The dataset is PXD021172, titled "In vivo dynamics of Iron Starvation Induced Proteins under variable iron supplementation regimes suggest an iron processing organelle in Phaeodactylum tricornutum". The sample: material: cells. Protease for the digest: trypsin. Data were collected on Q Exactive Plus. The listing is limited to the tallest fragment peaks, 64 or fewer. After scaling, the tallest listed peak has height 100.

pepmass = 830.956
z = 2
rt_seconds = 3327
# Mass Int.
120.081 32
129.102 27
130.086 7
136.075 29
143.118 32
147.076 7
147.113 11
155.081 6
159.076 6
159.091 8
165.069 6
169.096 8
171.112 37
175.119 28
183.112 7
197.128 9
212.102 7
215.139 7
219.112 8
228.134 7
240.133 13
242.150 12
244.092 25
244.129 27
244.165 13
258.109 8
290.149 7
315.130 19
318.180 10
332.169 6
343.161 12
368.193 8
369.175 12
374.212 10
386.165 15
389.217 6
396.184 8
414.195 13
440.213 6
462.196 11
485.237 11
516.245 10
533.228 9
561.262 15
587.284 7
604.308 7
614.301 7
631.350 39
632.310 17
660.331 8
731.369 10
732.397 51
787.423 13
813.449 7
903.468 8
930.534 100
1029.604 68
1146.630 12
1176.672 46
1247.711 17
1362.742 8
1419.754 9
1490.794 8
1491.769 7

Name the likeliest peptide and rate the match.
AVAGDAFVVVTGTVAQR
How sure: confident, 99%

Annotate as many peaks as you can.
m/z 120.081: imm F
m/z 143.118: a2
m/z 159.076: TG internal
m/z 171.112: b2
m/z 175.119: y1
m/z 219.112: AF internal
m/z 228.134: VAG internal
m/z 242.150: b3
m/z 244.092: AGD internal
m/z 315.130: AGDA internal
m/z 318.180: AFV internal
m/z 343.161: VAGD internal
m/z 374.212: y3
m/z 396.184: b5-18
m/z 414.195: b5
m/z 485.237: b6
m/z 604.308: a7
m/z 631.350: y6
m/z 632.310: b7
m/z 731.369: b8
m/z 732.397: y7
m/z 813.449: y8-18
m/z 930.534: y9
m/z 1029.604: y10
m/z 1176.672: y11
m/z 1247.711: y12
m/z 1362.742: y13
m/z 1419.754: y14
m/z 1490.794: y15

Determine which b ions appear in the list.
b2, b3, b5, b6, b7 and b8.

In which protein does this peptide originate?
Pyruvate kinase (PK2, Q2TSW9), residues 486 to 502.

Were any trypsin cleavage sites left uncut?
The peptide contains none.